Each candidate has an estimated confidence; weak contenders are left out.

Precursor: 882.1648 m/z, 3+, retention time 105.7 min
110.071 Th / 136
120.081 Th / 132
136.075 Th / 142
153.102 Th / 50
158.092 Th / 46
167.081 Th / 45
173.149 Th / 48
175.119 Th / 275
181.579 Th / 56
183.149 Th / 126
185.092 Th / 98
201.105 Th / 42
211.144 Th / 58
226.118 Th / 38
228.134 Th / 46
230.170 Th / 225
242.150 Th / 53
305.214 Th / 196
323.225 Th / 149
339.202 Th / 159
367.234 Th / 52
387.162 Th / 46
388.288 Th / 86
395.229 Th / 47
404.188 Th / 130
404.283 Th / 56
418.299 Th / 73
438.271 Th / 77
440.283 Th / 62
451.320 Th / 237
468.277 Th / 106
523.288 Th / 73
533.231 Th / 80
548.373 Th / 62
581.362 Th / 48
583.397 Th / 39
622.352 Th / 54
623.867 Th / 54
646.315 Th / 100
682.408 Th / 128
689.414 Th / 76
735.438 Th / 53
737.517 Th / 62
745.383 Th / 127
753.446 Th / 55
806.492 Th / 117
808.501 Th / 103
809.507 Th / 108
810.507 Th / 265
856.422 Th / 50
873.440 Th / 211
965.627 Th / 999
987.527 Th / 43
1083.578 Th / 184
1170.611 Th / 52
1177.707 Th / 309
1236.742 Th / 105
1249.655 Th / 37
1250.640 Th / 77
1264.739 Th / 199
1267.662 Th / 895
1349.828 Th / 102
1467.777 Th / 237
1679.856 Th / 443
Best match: (+304.21)-K(+304.21)LDPDSIPSPIQVIENDR 0.99
Chemical formula: C104[13C]14H196N26[15N]4O37; Intensity explained: 67%; From protein: SEC24 homolog D, COPII coat complex component (Sec24d, Q6NXL1); Position in protein: 258-275
What each peak is: y1+ (175.119), y3+ (404.188), y4+ (533.231), y5+ (646.315), y6+ (745.383), y7+ (873.440), y9+ (1083.578), y10+ (1170.611), y11+ (1267.662), y13+ (1467.777), y15+ (1679.856), b1+ (737.517), b3+ (965.627), b5+ (1177.707), b6+ (1264.739), b7++ (689.414), y1-NH3+ (158.092), y3-NH3+ (387.162), y7-NH3+ (856.422), y11-H2O+ (1249.655), y11-NH3+ (1250.640), b6-H2O++ (623.867), a6+ (1236.742), internal PS-H2O (167.081), internal IP-CO (183.149), internal PS (185.092), internal IP (211.144), internal QV (228.134), internal IQ (242.150), internal PIQ (339.202), internal IPSP (395.229), internal PIQV (438.271), internal PSPIQ (523.288), internal PSPIQV (622.352), cleaved tag (305.214)

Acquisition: Sampled organism(s): Mus musculus. Conditions of this sample: material: chondrocytes; extract: total protein (unenriched); fraction: 06. The digesting enzyme was trypsin. Spectra were acquired on Orbitrap Fusion Lumos.